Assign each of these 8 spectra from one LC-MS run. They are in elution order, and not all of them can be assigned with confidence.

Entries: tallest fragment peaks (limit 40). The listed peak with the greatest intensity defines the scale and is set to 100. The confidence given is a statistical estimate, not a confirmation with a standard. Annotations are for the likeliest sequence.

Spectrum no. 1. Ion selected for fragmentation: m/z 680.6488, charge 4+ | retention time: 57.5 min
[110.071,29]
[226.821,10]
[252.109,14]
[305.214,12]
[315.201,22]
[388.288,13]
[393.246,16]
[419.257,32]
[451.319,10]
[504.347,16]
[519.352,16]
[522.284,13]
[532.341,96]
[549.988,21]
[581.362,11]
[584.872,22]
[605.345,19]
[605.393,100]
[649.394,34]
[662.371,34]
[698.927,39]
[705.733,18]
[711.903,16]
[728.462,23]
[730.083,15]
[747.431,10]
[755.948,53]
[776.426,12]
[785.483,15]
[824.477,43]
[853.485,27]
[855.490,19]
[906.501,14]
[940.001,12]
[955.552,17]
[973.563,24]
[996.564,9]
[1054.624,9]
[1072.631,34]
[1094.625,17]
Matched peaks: 451.319 = y1+; 605.393 = y3+; 519.352 = y4++; 584.872 = y5++; 649.394 = y6++; 698.927 = y7++; 755.948 = y8++; 824.477 = y9++; 549.988 = y9+++; 996.564 = y13++; 1094.625 = y15++; 730.083 = y15+++; 419.257 = b1+; 532.341 = b2+; 728.462 = b4+; 785.483 = b5+; 973.563 = b7+; 1072.631 = b8+; 605.345 = b9++; 662.371 = b10++; 711.903 = b11++; 776.426 = b12++; 705.733 = b14+++; 747.431 = y8-NH3++; 855.490 = b6-NH3+; 955.552 = b7-H2O+; 1054.624 = b8-H2O+; 504.347 = a2+; 252.109 = int. HN; 110.071 = Imm-H; 305.214 = tag ion
Assignment: [TMTpro]-NIPVGSTVHNVEMK[TMTpro]PGK[TMTpro] (99%)

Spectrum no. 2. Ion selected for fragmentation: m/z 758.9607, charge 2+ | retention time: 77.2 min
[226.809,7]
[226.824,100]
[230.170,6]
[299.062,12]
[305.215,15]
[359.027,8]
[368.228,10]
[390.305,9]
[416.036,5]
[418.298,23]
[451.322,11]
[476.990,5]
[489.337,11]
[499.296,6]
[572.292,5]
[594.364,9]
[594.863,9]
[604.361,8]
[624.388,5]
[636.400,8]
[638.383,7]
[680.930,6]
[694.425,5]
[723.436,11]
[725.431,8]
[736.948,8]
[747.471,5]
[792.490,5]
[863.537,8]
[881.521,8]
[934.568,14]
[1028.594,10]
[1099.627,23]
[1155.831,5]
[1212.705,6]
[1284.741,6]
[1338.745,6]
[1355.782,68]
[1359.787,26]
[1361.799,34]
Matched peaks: 725.431 = y7+; 881.521 = y9+; 1028.594 = y10+; 1099.627 = y11+; 418.298 = b1+; 489.337 = b2+; 636.400 = b3+; 792.490 = b5+; 863.537 = b6+; 934.568 = b7+; 368.228 = y3-NH3+; 390.305 = a1+; 305.215 = tag ion
Assignment: [TMTpro]-LAFGVAAPTPIR (99%)

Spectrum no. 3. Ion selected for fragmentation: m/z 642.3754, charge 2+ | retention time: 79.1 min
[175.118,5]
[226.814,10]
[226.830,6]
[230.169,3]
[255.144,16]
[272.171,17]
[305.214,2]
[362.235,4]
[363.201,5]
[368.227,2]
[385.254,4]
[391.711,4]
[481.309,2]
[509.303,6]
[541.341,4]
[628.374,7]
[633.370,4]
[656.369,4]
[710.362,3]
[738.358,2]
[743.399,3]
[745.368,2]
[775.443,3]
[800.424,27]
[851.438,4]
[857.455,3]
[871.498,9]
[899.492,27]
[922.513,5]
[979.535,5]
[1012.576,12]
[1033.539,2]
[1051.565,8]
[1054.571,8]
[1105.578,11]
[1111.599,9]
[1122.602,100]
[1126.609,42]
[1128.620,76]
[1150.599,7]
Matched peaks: 175.118 = y1+; 272.171 = y2+; 385.254 = y3+; 541.341 = y5+; 628.374 = y6+; 775.443 = y7+; 922.513 = y8+; 362.235 = b1+; 509.303 = b2+; 656.369 = b3+; 743.399 = b4+; 800.424 = b5+; 899.492 = b6+; 1012.576 = b7+; 255.144 = y2-NH3+; 368.227 = y3-NH3+; 481.309 = a2+; 871.498 = a6+; 633.370 = precursor-H2O++; 305.214 = tag ion
Assignment: [TMTpro]-GFFSGVIPR (50%) / [TMTpro]-GFFSGVLPR (50%)

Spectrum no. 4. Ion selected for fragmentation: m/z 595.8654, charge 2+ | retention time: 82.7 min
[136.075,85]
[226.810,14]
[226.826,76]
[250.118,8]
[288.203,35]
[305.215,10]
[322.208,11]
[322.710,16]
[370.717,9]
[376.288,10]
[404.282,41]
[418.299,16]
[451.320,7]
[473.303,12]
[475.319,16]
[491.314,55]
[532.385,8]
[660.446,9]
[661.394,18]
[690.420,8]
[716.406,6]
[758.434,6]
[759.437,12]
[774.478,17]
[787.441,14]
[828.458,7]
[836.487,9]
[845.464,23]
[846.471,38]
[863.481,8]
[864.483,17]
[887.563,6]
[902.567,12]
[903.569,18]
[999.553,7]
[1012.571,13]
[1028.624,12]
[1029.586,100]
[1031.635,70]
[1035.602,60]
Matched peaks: 716.406 = y5+; 787.441 = y6+; 404.282 = b1+; 475.319 = b2+; 661.394 = b3+; 774.478 = b4+; 887.563 = b5+; 376.288 = a1+; 305.215 = tag ion
Assignment: [TMTpro]-VAWLLER (90%)

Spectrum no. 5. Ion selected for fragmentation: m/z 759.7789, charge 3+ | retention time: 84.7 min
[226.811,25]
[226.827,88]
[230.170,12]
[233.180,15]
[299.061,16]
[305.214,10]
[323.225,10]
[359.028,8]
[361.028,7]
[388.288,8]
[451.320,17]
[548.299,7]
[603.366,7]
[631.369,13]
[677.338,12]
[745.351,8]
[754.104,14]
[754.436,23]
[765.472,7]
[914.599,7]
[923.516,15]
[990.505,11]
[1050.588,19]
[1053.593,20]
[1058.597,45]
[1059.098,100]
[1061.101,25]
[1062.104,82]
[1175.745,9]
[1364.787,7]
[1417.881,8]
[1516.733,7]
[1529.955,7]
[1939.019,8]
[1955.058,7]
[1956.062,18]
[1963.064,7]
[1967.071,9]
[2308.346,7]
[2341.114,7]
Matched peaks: 451.320 = y1+; 914.599 = y5+; 1529.955 = y10+; 765.472 = y10++; 548.299 = b2+; 677.338 = b3+; 990.505 = b6+; 754.104 = precursor-NH3+++; 305.214 = tag ion; 754.436 = precursor-NH3+++ isotope
Assignment: [TMTpro]-NEEALELLFGHLRK[TMTpro] (90%)

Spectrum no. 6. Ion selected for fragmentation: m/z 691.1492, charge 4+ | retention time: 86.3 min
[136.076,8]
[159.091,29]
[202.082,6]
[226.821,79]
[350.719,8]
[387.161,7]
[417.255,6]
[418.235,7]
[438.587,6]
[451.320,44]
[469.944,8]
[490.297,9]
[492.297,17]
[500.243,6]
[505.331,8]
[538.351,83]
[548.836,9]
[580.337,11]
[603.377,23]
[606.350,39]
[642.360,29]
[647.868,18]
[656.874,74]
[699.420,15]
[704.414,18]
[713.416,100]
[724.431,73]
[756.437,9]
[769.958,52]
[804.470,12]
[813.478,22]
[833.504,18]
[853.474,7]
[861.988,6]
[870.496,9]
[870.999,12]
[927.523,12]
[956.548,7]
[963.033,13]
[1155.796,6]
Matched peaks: 451.320 = y1+; 538.351 = y2+; 724.431 = y3+; 492.297 = b3++; 548.836 = b4++; 606.350 = b5++; 656.874 = b6++; 713.416 = b7++; 769.958 = b8++; 813.478 = b9++; 870.496 = b10++; 927.523 = b11++; 963.033 = b12++; 647.868 = b6-H2O++; 704.414 = b7-H2O++; 804.470 = b9-H2O++; 861.988 = b10-NH3++; 202.082 = int. SN; 387.161 = int. SNNA; 159.091 = Imm-W; 870.999 = b10++ isotope
Assignment: [TMTpro]-MK[TMTpro]DIDTLISNNALWSK[TMTpro] (99%)

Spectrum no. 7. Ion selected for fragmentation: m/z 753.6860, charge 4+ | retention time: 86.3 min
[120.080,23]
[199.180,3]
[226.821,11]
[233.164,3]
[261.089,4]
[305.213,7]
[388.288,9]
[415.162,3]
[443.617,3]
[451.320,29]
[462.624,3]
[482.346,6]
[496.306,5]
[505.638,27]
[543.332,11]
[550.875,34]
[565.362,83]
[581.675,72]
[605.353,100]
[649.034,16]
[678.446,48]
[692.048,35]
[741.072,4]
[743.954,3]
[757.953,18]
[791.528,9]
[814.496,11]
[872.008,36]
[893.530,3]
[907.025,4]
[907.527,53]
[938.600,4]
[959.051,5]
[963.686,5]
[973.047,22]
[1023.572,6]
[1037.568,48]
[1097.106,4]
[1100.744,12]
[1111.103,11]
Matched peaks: 451.320 = y1+; 565.362 = y2+; 678.446 = y3+; 791.528 = y4+; 938.600 = y5+; 963.686 = b3+; 482.346 = b3++; 1100.744 = b4+; 550.875 = b4++; 443.617 = b6+++; 462.624 = b7+++; 757.953 = b8++; 505.638 = b8+++; 814.496 = b9++; 543.332 = b9+++; 872.008 = b10++; 581.675 = b10+++; 907.527 = b11++; 605.353 = b11+++; 973.047 = b12++; 649.034 = b12+++; 1037.568 = b13++; 692.048 = b13+++; 1111.103 = b14++; 741.072 = b14+++; 261.089 = int. ME; 415.162 = int. PMGE; 120.080 = Imm-F; 305.213 = tag ion
Assignment: [TMTpro]-K[TMTpro]IIHPMGEIDAMEFLINK[TMTpro] (99%)

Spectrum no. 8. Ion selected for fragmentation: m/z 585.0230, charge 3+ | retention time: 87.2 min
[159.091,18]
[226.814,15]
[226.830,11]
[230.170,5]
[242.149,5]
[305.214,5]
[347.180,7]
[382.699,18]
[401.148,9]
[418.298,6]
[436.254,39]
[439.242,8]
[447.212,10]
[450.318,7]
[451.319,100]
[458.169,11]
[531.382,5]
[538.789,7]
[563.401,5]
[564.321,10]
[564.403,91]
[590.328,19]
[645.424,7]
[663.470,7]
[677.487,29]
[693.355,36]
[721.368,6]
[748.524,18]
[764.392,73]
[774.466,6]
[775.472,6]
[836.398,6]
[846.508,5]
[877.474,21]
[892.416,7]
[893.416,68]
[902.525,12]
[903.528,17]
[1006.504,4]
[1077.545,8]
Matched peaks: 451.319 = y1+; 564.403 = y2+; 677.487 = y3+; 748.524 = y4+; 436.254 = b1+; 693.355 = b4+; 764.392 = b5+; 877.474 = b6+; 242.149 = int. IQ; 305.214 = tag ion
Assignment: [TMTpro]-MGAEAIQALLK[TMTpro] (99%)

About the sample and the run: The peptides result from digestion with trypsin. Spectra were acquired on Orbitrap Fusion Lumos.